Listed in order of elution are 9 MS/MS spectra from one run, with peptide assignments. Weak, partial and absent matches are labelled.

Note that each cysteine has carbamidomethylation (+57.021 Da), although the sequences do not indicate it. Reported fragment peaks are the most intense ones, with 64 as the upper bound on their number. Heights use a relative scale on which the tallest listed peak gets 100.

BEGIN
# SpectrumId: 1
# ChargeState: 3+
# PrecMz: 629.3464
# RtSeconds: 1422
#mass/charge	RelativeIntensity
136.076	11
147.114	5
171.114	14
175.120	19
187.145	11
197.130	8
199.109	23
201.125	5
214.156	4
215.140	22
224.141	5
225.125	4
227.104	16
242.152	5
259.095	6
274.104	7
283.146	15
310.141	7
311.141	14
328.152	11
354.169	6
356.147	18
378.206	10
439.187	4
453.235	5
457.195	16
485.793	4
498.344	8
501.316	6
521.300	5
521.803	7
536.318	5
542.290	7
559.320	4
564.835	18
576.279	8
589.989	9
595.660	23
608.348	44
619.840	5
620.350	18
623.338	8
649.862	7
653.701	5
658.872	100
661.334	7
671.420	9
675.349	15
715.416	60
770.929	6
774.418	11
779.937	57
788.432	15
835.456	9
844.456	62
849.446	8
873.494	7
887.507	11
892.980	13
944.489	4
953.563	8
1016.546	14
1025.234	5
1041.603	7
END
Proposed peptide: TPEEITSGTGGTTRPIIR
Match probability: 0.50
Competing matches: TPEEITSGTSGTARPIIR, probability 0.35
Another sequence also explains some of the peaks.
Fragment ions (best match):
mz,ion
171.114,a2
175.120,y1
187.145,internal IT-CO
197.130,internal IT-H2O
199.109,b2
215.140,internal IT
227.104,internal PE
259.095,internal EE
310.141,b3-H2O
328.152,b3
356.147,internal PEE
439.187,b4-H2O
457.195,b4
485.793,y9^2
498.344,y4
536.318,y10^2
564.835,y11^2
595.660,y17^3
608.348,y12^2
623.338,prec-H2O^3
649.862,y13-H2O^2
658.872,y13^2
715.416,y14^2
770.929,y15-H2O^2
779.937,y15^2
835.456,y16-H2O^2
844.456,y16^2
892.980,y17^2
953.563,y9-NH3

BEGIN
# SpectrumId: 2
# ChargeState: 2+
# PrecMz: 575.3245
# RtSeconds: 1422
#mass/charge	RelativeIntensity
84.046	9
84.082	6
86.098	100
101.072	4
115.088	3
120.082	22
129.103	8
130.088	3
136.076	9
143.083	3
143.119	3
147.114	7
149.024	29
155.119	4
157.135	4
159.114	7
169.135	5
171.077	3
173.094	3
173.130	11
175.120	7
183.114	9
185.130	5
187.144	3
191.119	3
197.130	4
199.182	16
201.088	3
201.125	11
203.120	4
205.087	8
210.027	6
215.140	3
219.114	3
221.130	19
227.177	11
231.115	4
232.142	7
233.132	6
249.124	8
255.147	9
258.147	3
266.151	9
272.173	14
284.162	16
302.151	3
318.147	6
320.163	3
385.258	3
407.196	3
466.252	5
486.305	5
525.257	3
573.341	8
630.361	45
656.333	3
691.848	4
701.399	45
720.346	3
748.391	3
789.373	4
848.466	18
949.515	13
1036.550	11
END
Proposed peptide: ISTFAGSTIPR
Match probability: 0.50
Competing matches: ISTFAGSTLPR, probability 0.50
Mass alone cannot separate the I and L versions.
Fragment ions (best match):
mz,ion
86.098,L/I immonium
120.082,F immonium
173.130,a2
175.120,y1
183.114,b2-H2O
187.144,internal TI-CO
191.119,internal FA-CO
197.130,internal TI-H2O
201.125,b2
215.140,internal TI
219.114,internal FA
221.130,internal TF-CO
231.115,internal TF-H2O
249.124,internal TF
255.147,y2-NH3
272.173,y2
284.162,b3-H2O
302.151,internal TFA-H2O
320.163,internal TFA
385.258,y3
407.196,internal STFA
466.252,y9-H2O^2
486.305,y4
573.341,y5
630.361,y6
701.399,y7
848.466,y8
949.515,y9
1036.550,y10

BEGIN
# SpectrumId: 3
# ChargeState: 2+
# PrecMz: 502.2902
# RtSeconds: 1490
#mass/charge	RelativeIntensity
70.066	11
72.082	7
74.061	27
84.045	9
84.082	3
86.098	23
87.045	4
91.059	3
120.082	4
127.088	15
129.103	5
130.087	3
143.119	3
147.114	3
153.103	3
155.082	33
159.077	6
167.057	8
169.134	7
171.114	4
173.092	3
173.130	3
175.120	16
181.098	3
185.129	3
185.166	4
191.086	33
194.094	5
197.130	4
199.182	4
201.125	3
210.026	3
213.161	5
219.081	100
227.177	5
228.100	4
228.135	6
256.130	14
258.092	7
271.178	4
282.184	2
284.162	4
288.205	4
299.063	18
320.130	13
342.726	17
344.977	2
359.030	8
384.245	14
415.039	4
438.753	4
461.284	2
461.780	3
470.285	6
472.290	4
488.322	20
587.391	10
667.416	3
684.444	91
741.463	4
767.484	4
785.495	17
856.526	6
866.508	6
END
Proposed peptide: M(+15.99)ATPVSILR
Match probability: 0.99
Share of listed intensity explained: 75%
Fragment ions:
mz,ion
70.066,P immonium
72.082,V immonium
74.061,T immonium
86.098,L/I immonium
155.082,b2-CH4SO
169.134,internal PV-CO
173.092,internal AT
173.130,internal SI-CO
175.120,y1
191.086,a2
197.130,internal PV
199.182,internal IL-CO
201.125,internal SI
219.081,b2
227.177,internal IL
256.130,b3-CH4SO
271.178,y2-NH3
284.162,internal PVS
288.205,y2
320.130,b3
342.726,y6^2
384.245,y7-H2O^2
470.285,prec-CH4SO^2
488.322,y4
587.391,y5
667.416,y6-NH3
684.444,y6
767.484,y7-H2O
785.495,y7
856.526,y8

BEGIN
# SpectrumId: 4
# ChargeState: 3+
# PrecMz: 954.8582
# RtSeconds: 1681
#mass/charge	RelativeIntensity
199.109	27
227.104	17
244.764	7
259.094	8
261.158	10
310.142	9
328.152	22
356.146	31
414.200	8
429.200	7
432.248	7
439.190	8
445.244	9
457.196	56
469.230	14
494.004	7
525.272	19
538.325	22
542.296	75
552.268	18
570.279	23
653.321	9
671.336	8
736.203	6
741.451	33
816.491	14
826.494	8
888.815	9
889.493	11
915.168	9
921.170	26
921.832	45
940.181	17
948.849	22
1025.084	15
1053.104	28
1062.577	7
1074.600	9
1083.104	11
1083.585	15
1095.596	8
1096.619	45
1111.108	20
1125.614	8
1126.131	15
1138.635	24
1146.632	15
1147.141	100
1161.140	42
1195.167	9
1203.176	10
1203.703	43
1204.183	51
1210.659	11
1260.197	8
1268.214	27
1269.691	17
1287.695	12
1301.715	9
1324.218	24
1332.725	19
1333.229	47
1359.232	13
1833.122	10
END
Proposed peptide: TPEEITSGTSGTARPIIRPATLAPPSNK
Match probability: 0.30
Competing matches: TPEEITSGTGGTTRPIIRPATLAPPSNK, probability 0.30; TPEEITSGASGTTRPIIRPATLAPPSNK, probability 0.25
Another sequence also explains some of the peaks.
Fragment ions (best match):
mz,ion
199.109,b2
227.104,internal PE
259.094,internal EE
261.158,y2
310.142,b3-H2O
328.152,b3
356.146,internal PEE
429.200,a4
439.190,b4-H2O
445.244,y4
457.196,b4
469.230,internal PEEI
525.272,y5-NH3
542.296,y5
552.268,b5-H2O
570.279,b5
653.321,b6-H2O
671.336,b6
921.170,y27^3
948.849,prec-H2O^3
1053.104,y21^2
1096.619,y22^2
1125.614,b22^2
1138.635,y23-NH3^2
1147.141,y23^2
1161.140,b23^2
1195.167,y24-NH3^2
1268.214,y25^2
1301.715,b26^2
1324.218,y26-NH3^2
1332.725,y26^2
1333.229,y26^2 M+1

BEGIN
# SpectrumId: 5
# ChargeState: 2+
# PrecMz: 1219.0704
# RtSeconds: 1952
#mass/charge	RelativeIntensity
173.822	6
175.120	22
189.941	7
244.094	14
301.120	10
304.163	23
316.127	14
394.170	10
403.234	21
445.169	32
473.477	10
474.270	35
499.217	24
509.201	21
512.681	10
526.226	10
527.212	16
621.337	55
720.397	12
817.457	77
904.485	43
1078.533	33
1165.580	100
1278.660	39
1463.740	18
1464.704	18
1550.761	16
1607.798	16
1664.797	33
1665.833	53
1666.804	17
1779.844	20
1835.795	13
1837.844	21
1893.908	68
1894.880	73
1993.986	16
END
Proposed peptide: SGGNEIGGDGGSGQISCSPVFAVER
Match probability: 0.90
Share of listed intensity explained: 33%
Fragment ions:
mz,ion
175.120,y1
304.163,y2
316.127,b4
403.234,y3
445.169,b5
474.270,y4
621.337,y5
720.397,y6
817.457,y7
904.485,y8

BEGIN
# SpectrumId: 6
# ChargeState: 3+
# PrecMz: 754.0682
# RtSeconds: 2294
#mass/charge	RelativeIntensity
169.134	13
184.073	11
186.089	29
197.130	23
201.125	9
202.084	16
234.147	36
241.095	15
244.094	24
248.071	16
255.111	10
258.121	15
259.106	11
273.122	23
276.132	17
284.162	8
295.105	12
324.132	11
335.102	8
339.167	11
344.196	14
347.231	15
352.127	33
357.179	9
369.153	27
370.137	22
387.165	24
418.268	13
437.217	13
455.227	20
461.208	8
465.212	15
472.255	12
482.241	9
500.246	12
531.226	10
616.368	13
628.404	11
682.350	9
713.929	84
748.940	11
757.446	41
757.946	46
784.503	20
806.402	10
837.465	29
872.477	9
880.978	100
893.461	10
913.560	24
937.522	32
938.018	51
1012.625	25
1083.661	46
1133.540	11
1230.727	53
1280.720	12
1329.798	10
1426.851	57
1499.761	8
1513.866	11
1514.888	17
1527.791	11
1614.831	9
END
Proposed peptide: GGSGQISCSPVFAVERPIALSK
Match probability: 0.50
Competing matches: GGSGQISCSPVFAVERPIAISK, probability 0.50
Mass alone cannot separate the I and L versions.
Fragment ions (best match):
mz,ion
169.134,internal PV-CO
184.073,b3-H2O
186.089,internal GQ
197.130,internal PV
201.125,y4-NH3^2
202.084,b3
234.147,y2
241.095,b4-H2O
248.071,internal SC
255.111,internal SGQ-H2O
259.106,b4
273.122,internal SGQ
284.162,internal SPV
335.102,internal SCS
344.196,internal PVF
347.231,y3
369.153,b5-H2O
370.137,b5-NH3
387.165,b5
418.268,y4
472.255,a6
482.241,b6-H2O
500.246,b6
628.404,y6
713.929,y13^2
748.940,y14-NH3^2
757.446,y14^2
757.946,y14^2 M+1
784.503,y7
837.465,y15^2
880.978,y16^2
913.560,y8
937.522,y17^2
938.018,y17^2 M+1
1012.625,y9
1083.661,y10
1230.727,y11
1329.798,y12
1426.851,y13

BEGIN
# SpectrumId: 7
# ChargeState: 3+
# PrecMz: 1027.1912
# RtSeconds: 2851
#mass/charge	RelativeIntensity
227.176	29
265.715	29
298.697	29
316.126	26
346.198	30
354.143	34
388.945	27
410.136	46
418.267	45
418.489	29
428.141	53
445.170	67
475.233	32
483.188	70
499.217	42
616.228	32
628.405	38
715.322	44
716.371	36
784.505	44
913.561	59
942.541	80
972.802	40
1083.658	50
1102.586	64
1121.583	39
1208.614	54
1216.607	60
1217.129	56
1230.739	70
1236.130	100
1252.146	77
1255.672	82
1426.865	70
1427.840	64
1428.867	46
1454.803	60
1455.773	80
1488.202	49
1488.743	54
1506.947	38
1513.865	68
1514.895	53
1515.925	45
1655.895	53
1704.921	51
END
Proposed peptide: SGGNEVSGEGGSGQISCSPVFAVERPIALSK via the M+3 peak
Match probability: 0.85
Share of listed intensity explained: 29%
Fragment ions:
mz,ion
316.126,b4
418.267,y4
428.141,b5-NH3
445.170,b5
628.405,y6
784.505,y7
913.561,y8
1083.658,y10
1121.583,y22-H2O^2
1230.739,y11
1426.865,y13
1513.865,y14
1655.895,y15-H2O

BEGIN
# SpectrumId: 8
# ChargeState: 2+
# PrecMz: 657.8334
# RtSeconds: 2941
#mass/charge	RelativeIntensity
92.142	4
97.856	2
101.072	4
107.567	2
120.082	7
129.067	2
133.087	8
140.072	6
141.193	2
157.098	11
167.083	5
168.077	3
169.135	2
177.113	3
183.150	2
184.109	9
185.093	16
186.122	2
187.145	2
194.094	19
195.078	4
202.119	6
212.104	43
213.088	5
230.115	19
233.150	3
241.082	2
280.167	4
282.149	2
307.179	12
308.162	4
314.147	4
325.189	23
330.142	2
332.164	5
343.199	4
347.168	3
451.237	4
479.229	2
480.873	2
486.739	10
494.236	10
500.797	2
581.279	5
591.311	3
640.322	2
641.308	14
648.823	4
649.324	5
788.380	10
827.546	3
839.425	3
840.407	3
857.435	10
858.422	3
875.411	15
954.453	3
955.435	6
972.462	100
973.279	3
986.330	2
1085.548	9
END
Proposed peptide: QTIPSFFFGRD
Match probability: 0.99
Share of listed intensity explained: 71%
Fragment ions:
mz,ion
101.072,a1
120.082,F immonium
157.098,internal PS-CO
167.083,internal PS-H2O
185.093,internal PS
202.119,a2
212.104,b2-H2O
213.088,b2-NH3
230.115,b2
325.189,b3-H2O
330.142,y3-NH3
332.164,internal PSF
343.199,b3
347.168,y3
479.229,internal PSFF
486.739,y8^2
494.236,y4
591.311,b10^2
641.308,y5
648.823,prec-H2O^2
649.324,prec-NH3^2
788.380,y6
875.411,y7
954.453,y8-H2O
955.435,y8-NH3
972.462,y8
1085.548,y9

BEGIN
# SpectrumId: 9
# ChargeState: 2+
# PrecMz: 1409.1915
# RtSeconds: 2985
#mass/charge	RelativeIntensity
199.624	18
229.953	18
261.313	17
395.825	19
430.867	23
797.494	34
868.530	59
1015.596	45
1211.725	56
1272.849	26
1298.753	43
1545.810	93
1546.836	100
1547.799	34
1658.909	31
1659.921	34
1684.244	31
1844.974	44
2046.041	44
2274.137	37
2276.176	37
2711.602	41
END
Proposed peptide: SGGNEVGGDGGSGQISCSPVFAVERPIAL
Match probability: 0.90
Share of listed intensity explained: 49%
Fragment ions:
mz,ion
797.494,y7
868.530,y8
1015.596,y9
1211.725,y11
1298.753,y12
1545.810,y14
1658.909,y15
1659.921,y15 M+1
2274.137,y23

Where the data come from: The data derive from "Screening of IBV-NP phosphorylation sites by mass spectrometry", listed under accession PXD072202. The study covers Influenza B virus and Influenza B virus (B/Yamanashi/61/2008). The study asks how the cellular phosphatase PPM1G regulates influenza virus nucleoprotein (NP) phosphorylation, polymerization and degradation during viral replication. This dataset is a single in-gel digest run used to map phosphorylation sites on influenza B virus NP. Gel band excised, destained, reduced with DTT, alkylated with iodoacetamide, digested overnight with trypsin; peptides extracted with 50% acetonitrile/0.5% formic acid, dried, redissolved in 0.1% formic acid; analysed on a Q Exactive. Sample details: strain: B/Yamanashi/61/2008; extract: in-gel tryptic digest. Proteins were cut into peptides with trypsin. Acquired on Q Exactive.